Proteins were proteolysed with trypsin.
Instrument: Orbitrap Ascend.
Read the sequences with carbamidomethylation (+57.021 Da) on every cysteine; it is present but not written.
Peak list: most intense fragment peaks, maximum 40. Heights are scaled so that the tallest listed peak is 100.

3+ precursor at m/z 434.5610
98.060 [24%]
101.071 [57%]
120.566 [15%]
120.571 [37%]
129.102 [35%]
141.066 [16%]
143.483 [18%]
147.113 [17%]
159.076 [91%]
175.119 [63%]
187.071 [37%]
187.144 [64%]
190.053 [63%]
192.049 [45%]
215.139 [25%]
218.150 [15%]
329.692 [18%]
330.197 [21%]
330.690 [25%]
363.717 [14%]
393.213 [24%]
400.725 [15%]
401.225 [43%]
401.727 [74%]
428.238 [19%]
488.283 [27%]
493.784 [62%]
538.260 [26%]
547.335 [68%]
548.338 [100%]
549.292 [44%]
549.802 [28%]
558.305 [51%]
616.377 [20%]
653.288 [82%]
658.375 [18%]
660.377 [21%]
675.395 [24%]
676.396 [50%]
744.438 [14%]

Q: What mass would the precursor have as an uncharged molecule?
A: 1300.661 Da. Working: subtract the proton mass 1.00728 from the m/z, then multiply by 3.

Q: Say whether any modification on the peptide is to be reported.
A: Nope.

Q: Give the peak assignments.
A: 159.08 (a2) | 493.78 (y9(2+)) | 101.07 (imm Q) | 558.31 (y10(2+)) | 187.07 (b2) | 129.10 (y1-18) | 488.28 (y5) | 616.38 (y6) | 428.24 (y8-18(2+)) | 147.11 (y1) | 218.15 (y2) | 744.44 (y7)

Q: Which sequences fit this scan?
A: DAELEQKAAQAK, probability 0.99

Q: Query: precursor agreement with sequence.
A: Theoretical m/z = 434.5614, thus error = -0.9 ppm.